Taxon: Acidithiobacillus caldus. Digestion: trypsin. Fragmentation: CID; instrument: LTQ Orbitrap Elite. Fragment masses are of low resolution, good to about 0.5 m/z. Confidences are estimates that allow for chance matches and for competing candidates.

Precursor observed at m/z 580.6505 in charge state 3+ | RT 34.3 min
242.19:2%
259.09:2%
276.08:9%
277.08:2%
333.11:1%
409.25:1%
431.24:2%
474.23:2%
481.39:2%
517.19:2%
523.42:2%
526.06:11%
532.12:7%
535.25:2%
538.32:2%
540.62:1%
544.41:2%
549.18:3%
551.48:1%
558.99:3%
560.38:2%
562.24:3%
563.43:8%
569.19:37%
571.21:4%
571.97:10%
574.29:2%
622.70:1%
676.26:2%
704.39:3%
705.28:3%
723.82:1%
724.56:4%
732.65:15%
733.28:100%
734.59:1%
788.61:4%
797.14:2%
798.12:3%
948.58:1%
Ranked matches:
- FQGGNNAGHTLVIGARK 99%
Elemental formula: C75H122N26O22
Calculated monoisotopic mass: 1738.9227 Da
Precursor error: +4.0 ppm
Matched intensity: 46%
Bond coverage: 5 of 16
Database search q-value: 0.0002
Protein: Adenylosuccinate synthetase (purA, A0A1E7YJI7)
Position in protein: 34-50
Protein's organism: Acidithiobacillus caldus
Measured neutral mass: 1738.930 Da
Order not shown by the fragments: F1-Q2, A7-L11, V12-K17
Interpreted peaks: {"y_11^2": 562.24, "y_13^2": 676.26, "y_14^2": 704.39, "y_15^2": 733.28, "b_2": 276.08, "b_11^2": 549.18, "b_2-NH3": 259.09}